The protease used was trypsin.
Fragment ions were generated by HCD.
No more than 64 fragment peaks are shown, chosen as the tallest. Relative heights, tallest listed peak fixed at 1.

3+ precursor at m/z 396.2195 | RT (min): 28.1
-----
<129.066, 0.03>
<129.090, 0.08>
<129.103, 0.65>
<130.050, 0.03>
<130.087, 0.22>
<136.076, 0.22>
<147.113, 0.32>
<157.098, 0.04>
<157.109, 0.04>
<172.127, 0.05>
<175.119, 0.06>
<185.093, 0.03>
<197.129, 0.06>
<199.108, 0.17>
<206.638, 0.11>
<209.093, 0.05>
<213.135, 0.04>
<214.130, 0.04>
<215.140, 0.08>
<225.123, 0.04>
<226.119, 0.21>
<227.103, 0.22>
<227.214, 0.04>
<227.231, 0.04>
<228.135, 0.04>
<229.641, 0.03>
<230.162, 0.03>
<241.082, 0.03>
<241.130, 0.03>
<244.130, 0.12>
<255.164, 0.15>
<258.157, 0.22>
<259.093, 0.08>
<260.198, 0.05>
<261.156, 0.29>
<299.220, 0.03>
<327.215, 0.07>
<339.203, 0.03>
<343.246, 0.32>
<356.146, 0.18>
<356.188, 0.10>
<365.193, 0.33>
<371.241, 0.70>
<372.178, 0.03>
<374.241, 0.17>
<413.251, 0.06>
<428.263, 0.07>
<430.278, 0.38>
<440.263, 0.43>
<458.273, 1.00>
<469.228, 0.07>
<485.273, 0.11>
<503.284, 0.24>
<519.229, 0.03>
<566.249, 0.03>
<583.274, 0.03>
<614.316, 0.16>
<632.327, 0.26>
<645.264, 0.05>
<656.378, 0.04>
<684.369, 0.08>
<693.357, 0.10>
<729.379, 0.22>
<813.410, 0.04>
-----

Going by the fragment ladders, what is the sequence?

With m/z 396.2195 and charge 3+, the precursor has a neutral mass of 1185.637 Da.

Take water plus a proton (19.018) as the start and read the y series from the C-terminus:
y1 147.113: +128.095 = K
y2 261.156: +114.043 = N
y3 374.241: +113.085 = L/I
y4 503.284: +129.043 = E
y5 632.327: +129.043 = E
y6 729.379: +97.052 = P
Step from the final y ion to the whole peptide (MH+): 457.26 = unidentified residues

Take a proton (1.007) as the start and read the b series from the N-terminus:
b2 258.157: +257.150 = a mass that would fit E + K, or R + T
b3 371.241: +113.084 = L/I
b4 458.273: +87.032 = S
b6 684.369: +226.096 = a mass that would fit E + P
b7 813.410: +129.041 = E
Taking water and the last b ion from MH+ leaves 355.22 = unidentified residues

Partial sequence: {257.150}LSPEELNK. L stands for leucine or isoleucine, which have the same mass.

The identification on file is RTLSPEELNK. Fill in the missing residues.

Gap 257.150 -> RT (257.149)
The whole peptide comes to 1185.635 Da, against 1185.637 measured.

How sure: 0.99
Fragment annotation: 458.273 b4, 371.241 b3, 129.103 y1-H2O, 440.263 b4-H2O, 430.278 a4, 365.193 y6^2+, 147.113 y1, 343.246 a3, 261.156 y2, 632.327 y5, 503.284 y4, 258.157 b2, 729.379 y6, 130.087 y1-NH3, 227.103 int. PE, 356.146 int. PEE, 199.108 int. PE-CO, 374.241 y3, 614.316 y5-H2O, 244.130 y2-NH3, 485.273 y4-H2O, 356.188 y6-H2O^2+, 684.369 b6, 259.093 int. EE, 215.140 int. TL, 469.228 int. PEEL, 197.129 int. TL-H2O, 209.093 int. PE-H2O, 157.098 int. SP-CO, 656.378 a6, 228.135 int. LN, 813.410 b7, 583.274 int. PEELN, 241.130 b2-NH3, 241.082 int. EE-H2O, 185.093 int. SP, 229.641 b4^2+, 230.162 a2, 372.178 int. EEL